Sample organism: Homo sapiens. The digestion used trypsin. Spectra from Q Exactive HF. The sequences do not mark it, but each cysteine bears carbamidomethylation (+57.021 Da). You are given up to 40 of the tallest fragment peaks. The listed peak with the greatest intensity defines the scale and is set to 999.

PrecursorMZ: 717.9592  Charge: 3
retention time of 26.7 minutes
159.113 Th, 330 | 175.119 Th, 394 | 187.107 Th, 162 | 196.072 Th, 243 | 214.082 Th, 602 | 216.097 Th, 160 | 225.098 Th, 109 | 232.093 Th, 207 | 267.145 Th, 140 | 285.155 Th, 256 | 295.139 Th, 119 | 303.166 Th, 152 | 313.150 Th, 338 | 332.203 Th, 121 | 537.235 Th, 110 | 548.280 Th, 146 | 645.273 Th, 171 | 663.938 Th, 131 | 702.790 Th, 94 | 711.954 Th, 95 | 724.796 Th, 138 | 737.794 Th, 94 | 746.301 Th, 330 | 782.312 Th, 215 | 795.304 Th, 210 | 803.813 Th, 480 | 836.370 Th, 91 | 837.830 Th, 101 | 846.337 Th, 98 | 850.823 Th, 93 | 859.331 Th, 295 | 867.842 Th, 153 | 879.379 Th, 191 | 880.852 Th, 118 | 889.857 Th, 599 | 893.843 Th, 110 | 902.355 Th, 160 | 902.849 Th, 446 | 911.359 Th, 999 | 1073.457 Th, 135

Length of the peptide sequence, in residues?
Peptide length = 20 residues.

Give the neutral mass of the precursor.
2150.856 Da = 3 × (m/z − 1.00728).

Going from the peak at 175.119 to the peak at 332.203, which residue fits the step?
That is a gap of 157.084, so it matches arginine (R) with citrullination (residue mass 157.085).

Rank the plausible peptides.
GSSVSQDSDSEGHSEDSER(cit)R (prob. 90%)

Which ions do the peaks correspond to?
{"175.12": "y1", "332.20": "y2", "548.28": "y4", "879.38": "y7", "1073.46": "y9", "537.24": "y9 2+", "645.27": "y11 2+", "702.79": "y12 2+", "746.30": "y13 2+", "803.81": "y14 2+", "867.84": "y15 2+", "911.36": "y16 2+", "232.09": "b3", "737.79": "y13-NH3 2+", "795.30": "y14-NH3 2+", "859.33": "y15-NH3 2+", "902.36": "y16-H2O 2+", "902.85": "y16-NH3 2+", "214.08": "b3-H2O", "313.15": "b4-H2O", "711.95": "p-H2O 3+", "159.11": "internal SV-CO", "187.11": "internal SV", "216.10": "internal SQ", "225.10": "internal HS"}

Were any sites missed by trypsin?
No.